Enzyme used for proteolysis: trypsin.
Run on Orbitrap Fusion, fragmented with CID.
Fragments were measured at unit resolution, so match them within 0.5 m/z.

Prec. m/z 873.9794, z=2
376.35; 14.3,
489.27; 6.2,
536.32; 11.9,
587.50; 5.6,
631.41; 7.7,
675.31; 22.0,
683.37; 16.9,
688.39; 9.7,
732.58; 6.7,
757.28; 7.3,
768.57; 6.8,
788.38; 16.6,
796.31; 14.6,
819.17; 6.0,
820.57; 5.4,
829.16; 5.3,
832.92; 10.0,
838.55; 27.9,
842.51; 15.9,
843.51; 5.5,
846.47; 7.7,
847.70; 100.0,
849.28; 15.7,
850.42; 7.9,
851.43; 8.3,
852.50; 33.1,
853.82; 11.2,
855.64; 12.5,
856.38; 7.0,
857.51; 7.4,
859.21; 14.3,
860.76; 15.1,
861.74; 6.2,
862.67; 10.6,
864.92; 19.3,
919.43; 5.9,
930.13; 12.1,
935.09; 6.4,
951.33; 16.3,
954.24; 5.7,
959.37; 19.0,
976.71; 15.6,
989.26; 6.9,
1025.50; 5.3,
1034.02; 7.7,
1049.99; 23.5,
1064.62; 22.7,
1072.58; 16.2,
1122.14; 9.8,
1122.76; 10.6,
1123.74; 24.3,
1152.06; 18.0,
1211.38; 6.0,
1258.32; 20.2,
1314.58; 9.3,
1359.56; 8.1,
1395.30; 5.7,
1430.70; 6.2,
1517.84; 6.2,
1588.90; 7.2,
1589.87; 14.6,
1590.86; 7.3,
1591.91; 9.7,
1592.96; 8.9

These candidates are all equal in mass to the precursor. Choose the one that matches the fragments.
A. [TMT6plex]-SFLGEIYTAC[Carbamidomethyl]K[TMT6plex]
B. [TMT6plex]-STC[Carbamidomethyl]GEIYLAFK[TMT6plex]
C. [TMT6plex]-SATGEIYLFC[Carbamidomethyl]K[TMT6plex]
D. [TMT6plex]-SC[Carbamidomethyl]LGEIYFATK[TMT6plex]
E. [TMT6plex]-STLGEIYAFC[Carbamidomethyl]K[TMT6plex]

C

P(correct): 99%
Assignments: 376.35 y1; 489.27 b3; 536.32 y2; 675.31 b5; 683.37 y3; 788.38 b6; 796.31 y4; 864.92 p-H2O^2; 951.33 b7; 959.37 y5; 1064.62 b8; 1072.58 y6; 1359.56 y9; 1430.70 y10